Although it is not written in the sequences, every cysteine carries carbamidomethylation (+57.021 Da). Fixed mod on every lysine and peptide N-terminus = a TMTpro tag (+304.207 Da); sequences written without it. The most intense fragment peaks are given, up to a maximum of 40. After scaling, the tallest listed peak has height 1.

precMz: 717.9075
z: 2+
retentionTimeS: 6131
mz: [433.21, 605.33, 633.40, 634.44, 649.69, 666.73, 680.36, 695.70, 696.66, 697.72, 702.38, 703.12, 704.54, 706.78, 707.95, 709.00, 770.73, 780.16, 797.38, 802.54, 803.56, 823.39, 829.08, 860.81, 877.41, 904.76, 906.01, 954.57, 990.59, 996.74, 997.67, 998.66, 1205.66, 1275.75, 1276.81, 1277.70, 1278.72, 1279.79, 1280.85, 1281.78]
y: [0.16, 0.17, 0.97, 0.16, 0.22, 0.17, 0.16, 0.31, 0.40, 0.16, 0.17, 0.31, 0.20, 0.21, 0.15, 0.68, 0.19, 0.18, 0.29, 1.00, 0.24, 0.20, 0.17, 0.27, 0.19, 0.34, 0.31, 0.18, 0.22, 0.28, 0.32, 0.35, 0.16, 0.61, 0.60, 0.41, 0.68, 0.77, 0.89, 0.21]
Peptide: GAAEPFLAQAR (prob. 0.90)
Modified residues: only the fixed ones | Molecular formula: C58[13C]7H104N16[15N]2O18 | Calculated mass: 1433.7952 Da | Explained intensity: 28% | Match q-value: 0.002
Fragment assignments: 433.21 b_2 | 605.33 a_4 | 633.40 b_4 | 634.44 b_4 13C | 709.00 prec-H2O²⁺ | 802.54 y_7 | 803.56 y_7 13C | 877.41 b_6 | 990.59 b_7

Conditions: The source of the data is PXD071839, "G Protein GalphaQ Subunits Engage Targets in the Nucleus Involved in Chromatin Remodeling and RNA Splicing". The sample derives from Homo sapiens. Recorded for this sample: strain: HEK293A; material: cells; extract: streptavidin pulldown of biotinylated proteins; multiplexed conditions: Galphaq(Q209L)-TurboID, Galphaq(wild type)-TurboID, TurboID-CaaX control. For digestion, trypsin was used. Precursors were fragmented using CID; instrument: Orbitrap Fusion. Fragments were measured at unit resolution, so match them within 0.5 m/z.